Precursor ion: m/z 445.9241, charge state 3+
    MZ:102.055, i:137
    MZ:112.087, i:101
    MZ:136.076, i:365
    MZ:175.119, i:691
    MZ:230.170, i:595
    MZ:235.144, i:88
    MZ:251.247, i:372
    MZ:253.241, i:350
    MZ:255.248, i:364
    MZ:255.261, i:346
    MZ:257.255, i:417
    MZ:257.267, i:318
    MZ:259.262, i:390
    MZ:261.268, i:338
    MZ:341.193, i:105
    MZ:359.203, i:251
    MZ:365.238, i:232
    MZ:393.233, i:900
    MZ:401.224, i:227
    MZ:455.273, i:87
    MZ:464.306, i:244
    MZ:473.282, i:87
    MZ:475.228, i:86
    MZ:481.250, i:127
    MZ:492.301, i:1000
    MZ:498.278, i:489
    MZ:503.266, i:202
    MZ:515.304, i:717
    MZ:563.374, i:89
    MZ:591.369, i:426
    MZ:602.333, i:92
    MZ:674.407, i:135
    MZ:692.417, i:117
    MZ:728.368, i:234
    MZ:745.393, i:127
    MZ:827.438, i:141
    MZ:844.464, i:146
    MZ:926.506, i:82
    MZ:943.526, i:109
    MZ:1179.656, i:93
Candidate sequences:
* (tmt)-YVVTEPSRR - 0.99
Modified residues: a TMT 6/10/11-plex tag on the N-terminus | Mass error: -0.4 ppm | Matched intensity: 65% | Bond coverage: 6 of 8 | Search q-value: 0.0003 | Observed mass: 1334.750 Da
Peak labels: 492.301 is b_2; 393.233 is b_1; 515.304 is y_4; 175.119 is y_1; 230.170 is intact tag; 498.278 is y_4-NH3; 591.369 is b_3; 136.076 is imm(Y); 464.306 is a_2; 728.368 is y_6-NH3; 365.238 is a_1; 401.224 is y_3-NH3; 844.464 is y_7; 827.438 is y_7-NH3; 102.055 is imm(E); 674.407 is b_4-H2O; 745.393 is y_6; 692.417 is b_4; 943.526 is y_8; 341.193 is PSR internal; 112.087 is imm(R-NH3); 563.374 is a_3; 926.506 is y_8-NH3

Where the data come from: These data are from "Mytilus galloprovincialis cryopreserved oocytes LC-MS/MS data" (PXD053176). organism=Mytilus galloprovincialis. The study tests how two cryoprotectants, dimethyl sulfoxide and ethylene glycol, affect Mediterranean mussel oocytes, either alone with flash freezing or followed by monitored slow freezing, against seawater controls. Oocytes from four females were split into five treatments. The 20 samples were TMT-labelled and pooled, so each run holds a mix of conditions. Sample details: material: oocytes; multiplexed conditions: seawater control, DMSO 1.5 M, ethylene glycol 1.5 M, each cryoprotectant with flash freezing or monitored slow freezing; fraction: 3. The proteins were cleaved with trypsin. Recorded on LTQ Orbitrap Elite.